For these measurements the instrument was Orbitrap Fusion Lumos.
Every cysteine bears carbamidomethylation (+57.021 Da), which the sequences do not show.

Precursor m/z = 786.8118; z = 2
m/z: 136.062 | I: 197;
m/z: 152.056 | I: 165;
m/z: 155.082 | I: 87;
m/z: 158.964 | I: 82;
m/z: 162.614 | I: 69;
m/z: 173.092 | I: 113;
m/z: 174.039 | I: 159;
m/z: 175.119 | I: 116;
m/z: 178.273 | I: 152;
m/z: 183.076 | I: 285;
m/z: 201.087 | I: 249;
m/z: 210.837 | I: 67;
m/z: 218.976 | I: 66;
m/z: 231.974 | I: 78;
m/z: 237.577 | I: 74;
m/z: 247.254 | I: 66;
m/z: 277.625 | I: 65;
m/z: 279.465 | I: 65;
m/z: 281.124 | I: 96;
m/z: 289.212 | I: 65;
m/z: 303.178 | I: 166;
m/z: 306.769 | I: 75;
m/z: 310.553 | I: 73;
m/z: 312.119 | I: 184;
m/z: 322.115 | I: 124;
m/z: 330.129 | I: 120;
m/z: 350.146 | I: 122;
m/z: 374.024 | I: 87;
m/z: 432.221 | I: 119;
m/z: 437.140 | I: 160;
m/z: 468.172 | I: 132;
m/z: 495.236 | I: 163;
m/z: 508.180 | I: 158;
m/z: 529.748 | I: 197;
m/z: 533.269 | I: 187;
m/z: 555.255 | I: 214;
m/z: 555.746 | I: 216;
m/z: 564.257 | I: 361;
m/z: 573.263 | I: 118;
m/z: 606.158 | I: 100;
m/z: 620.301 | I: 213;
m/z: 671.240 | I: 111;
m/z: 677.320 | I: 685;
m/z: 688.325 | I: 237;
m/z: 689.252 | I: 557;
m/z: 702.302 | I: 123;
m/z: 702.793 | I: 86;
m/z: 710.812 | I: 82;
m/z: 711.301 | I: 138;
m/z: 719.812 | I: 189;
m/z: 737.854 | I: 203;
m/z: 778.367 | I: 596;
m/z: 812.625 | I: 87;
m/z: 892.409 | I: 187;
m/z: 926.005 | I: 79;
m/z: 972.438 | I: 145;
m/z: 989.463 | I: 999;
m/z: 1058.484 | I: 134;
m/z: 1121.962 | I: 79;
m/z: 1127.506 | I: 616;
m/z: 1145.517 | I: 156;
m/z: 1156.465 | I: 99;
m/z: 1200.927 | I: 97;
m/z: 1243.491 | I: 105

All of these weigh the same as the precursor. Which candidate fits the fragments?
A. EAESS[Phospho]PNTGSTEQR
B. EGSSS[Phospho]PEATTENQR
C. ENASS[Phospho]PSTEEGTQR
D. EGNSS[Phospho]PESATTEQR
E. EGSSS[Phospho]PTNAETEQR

Select A (EAESS[Phospho]PNTGSTEQR).

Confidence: 99%
Fragment assignments:
y1 175.119
y2 303.178
y3 432.221
y4 533.269
y5 620.301
y6 677.320
y7 778.367
y8 892.409
y9 989.463
y9^2+ 495.236
y10 1156.465
y11 1243.491
b2 201.087
b3 330.129
y9-NH3 972.438
y10-H3PO4 1058.484
y10-H3PO4^2+ 529.748
y11-H3PO4 1145.517
y11-H3PO4^2+ 573.263
b2-H2O 183.076
b3-H2O 312.119
a2 173.092